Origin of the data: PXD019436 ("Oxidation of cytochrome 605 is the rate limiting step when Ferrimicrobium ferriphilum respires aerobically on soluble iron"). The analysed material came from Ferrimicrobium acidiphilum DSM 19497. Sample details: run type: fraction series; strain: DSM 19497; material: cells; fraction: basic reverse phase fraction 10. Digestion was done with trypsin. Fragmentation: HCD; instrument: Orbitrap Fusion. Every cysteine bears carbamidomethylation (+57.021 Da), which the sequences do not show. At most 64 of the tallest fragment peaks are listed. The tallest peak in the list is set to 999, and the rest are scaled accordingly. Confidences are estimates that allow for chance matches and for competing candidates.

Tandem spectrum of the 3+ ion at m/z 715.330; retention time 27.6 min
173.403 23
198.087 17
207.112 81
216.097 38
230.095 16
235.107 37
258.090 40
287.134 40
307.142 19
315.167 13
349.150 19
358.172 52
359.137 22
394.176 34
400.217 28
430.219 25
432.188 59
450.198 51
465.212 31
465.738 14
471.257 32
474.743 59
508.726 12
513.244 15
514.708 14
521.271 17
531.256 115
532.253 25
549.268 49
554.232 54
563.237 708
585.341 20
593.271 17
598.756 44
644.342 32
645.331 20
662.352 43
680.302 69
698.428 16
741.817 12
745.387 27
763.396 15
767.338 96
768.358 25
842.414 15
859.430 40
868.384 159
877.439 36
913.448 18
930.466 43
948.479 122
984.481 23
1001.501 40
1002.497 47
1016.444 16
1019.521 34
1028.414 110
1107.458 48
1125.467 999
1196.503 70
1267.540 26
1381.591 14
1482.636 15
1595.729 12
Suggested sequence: SFNTVITNAAPCTSSQASCK (99%)
Elemental formula: C87H142N26O33S2 | Intensity explained: 92% | Bonds covered: 17 of 19 | Protein match: Periplasmic oligopeptide-binding protein (oppA, A0A0D8FXN5) | Location: 500-519 | Specificity: one end was not made by the enzyme | Residues whose order the peaks leave open: S1-F2, C19-K20
Fragment matches: 198.087 [NT-H2O internal] | 207.112 [a2] | 216.097 [NT internal] | 230.095 [PC-CO internal] | 235.107 [b2] | 258.090 [PC internal] | 287.134 [TNA internal] | 307.142 [y2] | 315.167 [NTV internal] | 349.150 [b3] | 358.172 [TNAA internal] | 359.137 [PCT internal] | 394.176 [y3] | 400.217 [ITNA internal] | 432.188 [b4-H2O] | 450.198 [b4] | 465.212 [y4] | 514.708 [y9++] | 521.271 [a5] | 531.256 [b5-H2O] | 549.268 [b5] | 554.232 [y10-H2O++] | 563.237 [y10++] | 593.271 [y5] | 598.756 [y11++] | 644.342 [b6-H2O] | 645.331 [b6-NH3] | 662.352 [b6] | 680.302 [y6] | 741.817 [y14++] | 745.387 [b7-H2O] | 763.396 [b7] | 767.338 [y7] | 859.430 [b8-H2O] | 868.384 [y8] | 877.439 [b8] | 930.466 [b9-H2O] | 948.479 [b9] | 1001.501 [b10-H2O] | 1002.497 [b10-NH3] | 1019.521 [b10] | 1028.414 [y9] | 1107.458 [y10-H2O] | 1125.467 [y10] | 1196.503 [y11] | 1267.540 [y12] | 1381.591 [y13] | 1482.636 [y14] | 1595.729 [y15]